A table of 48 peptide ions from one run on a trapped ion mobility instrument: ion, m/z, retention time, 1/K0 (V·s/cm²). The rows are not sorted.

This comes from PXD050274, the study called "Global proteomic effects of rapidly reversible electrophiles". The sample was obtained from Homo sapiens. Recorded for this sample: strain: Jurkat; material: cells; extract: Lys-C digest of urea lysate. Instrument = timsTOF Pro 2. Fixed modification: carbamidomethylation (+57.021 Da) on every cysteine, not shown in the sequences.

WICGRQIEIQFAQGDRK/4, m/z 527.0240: 30.7 min, 1/K0 0.810
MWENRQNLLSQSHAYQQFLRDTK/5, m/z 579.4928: 32.8 min, 1/K0 0.866
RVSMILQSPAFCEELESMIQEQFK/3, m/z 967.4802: 50.6 min, 1/K0 1.044
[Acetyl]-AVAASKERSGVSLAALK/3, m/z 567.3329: 25.9 min, 1/K0 0.858
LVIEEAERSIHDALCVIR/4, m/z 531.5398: 43.2 min, 1/K0 0.776
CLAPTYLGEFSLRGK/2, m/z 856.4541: 35.8 min, 1/K0 1.141
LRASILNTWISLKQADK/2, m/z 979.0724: 36.0 min, 1/K0 1.191
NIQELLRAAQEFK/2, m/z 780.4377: 40.7 min, 1/K0 1.091
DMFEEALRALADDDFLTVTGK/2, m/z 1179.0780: 56.3 min, 1/K0 1.261
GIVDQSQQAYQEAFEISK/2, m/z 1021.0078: 37.1 min, 1/K0 1.147
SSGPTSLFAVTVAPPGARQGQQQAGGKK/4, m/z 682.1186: 30.8 min, 1/K0 0.933
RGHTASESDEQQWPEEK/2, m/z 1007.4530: 17.3 min, 1/K0 1.112
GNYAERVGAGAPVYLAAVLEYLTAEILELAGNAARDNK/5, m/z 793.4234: 56.7 min, 1/K0 1.055
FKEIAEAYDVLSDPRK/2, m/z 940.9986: 31.6 min, 1/K0 1.212
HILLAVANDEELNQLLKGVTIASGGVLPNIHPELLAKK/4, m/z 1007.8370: 49.1 min, 1/K0 1.236
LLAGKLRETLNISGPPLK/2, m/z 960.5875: 32.5 min, 1/K0 1.216
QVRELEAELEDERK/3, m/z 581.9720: 24.3 min, 1/K0 0.876
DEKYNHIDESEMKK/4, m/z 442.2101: 17.2 min, 1/K0 0.765
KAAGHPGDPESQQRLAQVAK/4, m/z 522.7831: 16.9 min, 1/K0 0.852
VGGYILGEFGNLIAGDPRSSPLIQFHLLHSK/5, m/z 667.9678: 47.3 min, 1/K0 0.948
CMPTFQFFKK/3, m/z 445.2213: 34.9 min, 1/K0 0.742
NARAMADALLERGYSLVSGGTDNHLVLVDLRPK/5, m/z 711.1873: 44.3 min, 1/K0 0.959
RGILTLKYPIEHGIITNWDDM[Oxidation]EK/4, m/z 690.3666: 34.6 min, 1/K0 0.954
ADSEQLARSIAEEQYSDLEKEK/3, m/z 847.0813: 32.8 min, 1/K0 1.071
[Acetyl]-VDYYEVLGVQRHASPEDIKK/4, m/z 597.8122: 33.9 min, 1/K0 0.827
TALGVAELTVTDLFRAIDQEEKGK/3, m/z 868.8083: 53.4 min, 1/K0 1.100
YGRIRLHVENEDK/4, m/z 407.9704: 18.6 min, 1/K0 0.751
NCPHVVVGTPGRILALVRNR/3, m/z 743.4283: 32.0 min, 1/K0 1.010
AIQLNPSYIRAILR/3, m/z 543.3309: 40.9 min, 1/K0 0.846
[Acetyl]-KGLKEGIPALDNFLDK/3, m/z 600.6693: 47.6 min, 1/K0 0.814
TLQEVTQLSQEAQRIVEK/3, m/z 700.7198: 38.3 min, 1/K0 0.929
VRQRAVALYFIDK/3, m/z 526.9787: 29.0 min, 1/K0 0.816
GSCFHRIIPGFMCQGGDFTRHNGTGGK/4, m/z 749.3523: 28.5 min, 1/K0 0.963
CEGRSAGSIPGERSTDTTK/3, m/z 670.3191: 15.3 min, 1/K0 0.935
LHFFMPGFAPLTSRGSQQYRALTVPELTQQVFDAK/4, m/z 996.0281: 45.5 min, 1/K0 1.155
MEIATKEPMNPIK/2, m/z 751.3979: 26.2 min, 1/K0 1.050
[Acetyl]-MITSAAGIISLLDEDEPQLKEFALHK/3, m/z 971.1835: 56.0 min, 1/K0 1.149
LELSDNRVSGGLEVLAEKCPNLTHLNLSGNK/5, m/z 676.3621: 38.0 min, 1/K0 0.951
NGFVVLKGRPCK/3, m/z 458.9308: 21.2 min, 1/K0 0.821
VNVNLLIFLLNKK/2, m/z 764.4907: 46.3 min, 1/K0 1.105
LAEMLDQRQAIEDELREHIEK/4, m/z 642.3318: 34.9 min, 1/K0 0.854
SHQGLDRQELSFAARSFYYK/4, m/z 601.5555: 30.6 min, 1/K0 0.892
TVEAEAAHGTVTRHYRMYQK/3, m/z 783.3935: 18.4 min, 1/K0 0.995
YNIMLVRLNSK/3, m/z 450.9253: 32.2 min, 1/K0 0.778
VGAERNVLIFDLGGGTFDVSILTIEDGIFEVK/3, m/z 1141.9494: 56.7 min, 1/K0 1.115
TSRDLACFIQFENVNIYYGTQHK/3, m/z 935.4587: 39.4 min, 1/K0 1.098
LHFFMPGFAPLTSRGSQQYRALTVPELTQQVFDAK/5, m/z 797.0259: 45.4 min, 1/K0 1.044
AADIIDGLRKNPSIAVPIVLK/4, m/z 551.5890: 39.5 min, 1/K0 0.955